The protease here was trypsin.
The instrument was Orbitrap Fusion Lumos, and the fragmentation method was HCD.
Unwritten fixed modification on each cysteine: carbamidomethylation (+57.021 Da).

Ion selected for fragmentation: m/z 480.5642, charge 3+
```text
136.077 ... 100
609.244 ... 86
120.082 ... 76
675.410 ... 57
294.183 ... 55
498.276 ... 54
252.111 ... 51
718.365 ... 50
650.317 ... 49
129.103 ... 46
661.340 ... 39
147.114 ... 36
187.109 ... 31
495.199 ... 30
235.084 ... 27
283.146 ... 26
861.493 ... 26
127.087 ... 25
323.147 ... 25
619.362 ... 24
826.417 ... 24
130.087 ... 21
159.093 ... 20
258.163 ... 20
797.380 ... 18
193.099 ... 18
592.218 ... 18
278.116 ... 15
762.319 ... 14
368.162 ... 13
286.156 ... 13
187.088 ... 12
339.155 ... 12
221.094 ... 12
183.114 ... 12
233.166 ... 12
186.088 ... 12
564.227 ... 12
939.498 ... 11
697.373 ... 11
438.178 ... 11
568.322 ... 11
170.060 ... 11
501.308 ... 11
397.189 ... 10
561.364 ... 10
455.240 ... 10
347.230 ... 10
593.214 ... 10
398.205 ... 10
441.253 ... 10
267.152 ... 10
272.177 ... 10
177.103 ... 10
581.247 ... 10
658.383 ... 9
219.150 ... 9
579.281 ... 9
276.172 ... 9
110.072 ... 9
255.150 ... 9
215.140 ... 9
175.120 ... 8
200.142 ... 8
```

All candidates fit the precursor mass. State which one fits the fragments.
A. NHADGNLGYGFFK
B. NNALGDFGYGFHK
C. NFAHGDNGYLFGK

Choose A, NHADGNLGYGFFK. b and y ion matches: 11 for A, 1 for B and 1 for C.

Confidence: high, 99%
Annotation:
- imm. H, 110.072
- imm. F, 120.082
- y1-H2O, 129.103
- y1-NH3, 130.087
- imm. Y, 136.077
- y1, 147.114
- int GY-CO, 193.099
- int GY, 221.094
- b2-NH3, 235.084
- b2, 252.111
- y2-H2O, 276.172
- int GYG, 278.116
- y2, 294.183
- b3, 323.147
- int YGF, 368.162
- b4, 438.178
- y3, 441.253
- b5, 495.199
- y4, 498.276
- a6, 581.247
- b6-NH3, 592.218
- b6, 609.244
- y5, 661.340
- y6, 718.365
- b8-NH3, 762.319
Probably co-isolated: VWNTLSIK, charge 2, m/z 480.78; its peaks: b2 286.156, y3 347.230, y5 561.364, y6 675.410, y7 861.493